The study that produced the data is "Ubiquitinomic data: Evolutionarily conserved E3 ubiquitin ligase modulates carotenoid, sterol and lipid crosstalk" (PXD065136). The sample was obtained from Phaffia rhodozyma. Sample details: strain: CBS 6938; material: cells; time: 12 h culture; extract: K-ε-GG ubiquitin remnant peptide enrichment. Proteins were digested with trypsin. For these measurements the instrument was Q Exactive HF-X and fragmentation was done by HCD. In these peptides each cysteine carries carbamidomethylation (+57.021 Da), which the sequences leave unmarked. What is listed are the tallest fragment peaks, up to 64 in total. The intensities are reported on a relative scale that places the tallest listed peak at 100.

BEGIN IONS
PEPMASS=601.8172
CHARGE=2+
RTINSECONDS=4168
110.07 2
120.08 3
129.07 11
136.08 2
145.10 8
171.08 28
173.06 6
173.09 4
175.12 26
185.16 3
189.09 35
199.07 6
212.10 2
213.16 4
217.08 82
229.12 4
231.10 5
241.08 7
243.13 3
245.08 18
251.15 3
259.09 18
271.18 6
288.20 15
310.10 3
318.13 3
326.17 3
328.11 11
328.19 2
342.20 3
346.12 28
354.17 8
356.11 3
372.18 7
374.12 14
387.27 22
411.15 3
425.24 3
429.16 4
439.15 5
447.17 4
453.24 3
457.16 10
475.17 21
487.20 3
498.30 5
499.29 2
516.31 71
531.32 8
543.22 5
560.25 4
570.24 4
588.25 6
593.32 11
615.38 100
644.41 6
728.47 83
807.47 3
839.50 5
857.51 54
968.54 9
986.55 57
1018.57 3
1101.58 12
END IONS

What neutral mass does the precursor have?
1201.620 Da, the result of (m/z minus 1.00728) times 2.

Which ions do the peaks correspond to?
175.12 y1
288.20 y2
387.27 y3
516.31 y4
615.38 y5
728.47 y6
857.51 y7
986.55 y8
1101.58 y9
217.08 b2
346.12 b3
475.17 b4
588.25 b5
271.18 y2-NH3
498.30 y4-H2O
499.29 y4-NH3
839.50 y7-H2O
968.54 y8-H2O
199.07 b2-H2O
328.11 b3-H2O
457.16 b4-H2O
570.24 b5-H2O
189.09 a2
318.13 a3
447.17 a4
560.25 a5
185.16 int. LV-CO
213.16 int. LV
229.12 int. VE
231.10 int. EE-CO
241.08 int. EE-H2O
243.13 int. EL
245.08 int. DE
259.09 int. EE
328.19 int. VEV
342.20 int. ELV
354.17 int. EEL-H2O
356.11 int. DEE-H2O
372.18 int. EEL
374.12 int. DEE
487.20 int. DEEL

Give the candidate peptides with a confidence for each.
1. TDEELVEVIR - 99%
Further peaks fit a co-eluting peptide: QGPNYIGSLVR [z=2] - y5 531.32, y6 644.41, y7 807.47, y9 1018.57